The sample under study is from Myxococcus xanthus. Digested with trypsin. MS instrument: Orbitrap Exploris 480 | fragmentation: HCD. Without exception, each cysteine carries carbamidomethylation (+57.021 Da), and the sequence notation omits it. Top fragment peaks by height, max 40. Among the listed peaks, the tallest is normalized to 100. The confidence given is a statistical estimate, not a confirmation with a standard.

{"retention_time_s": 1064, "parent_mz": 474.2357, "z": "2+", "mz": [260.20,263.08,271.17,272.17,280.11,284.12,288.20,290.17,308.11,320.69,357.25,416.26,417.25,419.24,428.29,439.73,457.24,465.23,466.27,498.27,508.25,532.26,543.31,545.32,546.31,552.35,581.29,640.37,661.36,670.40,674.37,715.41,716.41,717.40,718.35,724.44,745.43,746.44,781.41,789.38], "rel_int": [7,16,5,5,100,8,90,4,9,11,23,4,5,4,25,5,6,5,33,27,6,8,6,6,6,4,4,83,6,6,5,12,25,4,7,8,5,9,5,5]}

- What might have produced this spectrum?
  CFPDAPLK, probability 0.99

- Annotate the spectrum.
  260.20,y2
280.11,a2
284.12,int(PDA)
308.11,b2
320.69,y6++
357.25,y3
428.29,y4
465.23,precursor-H2O++
543.31,y5
640.37,y6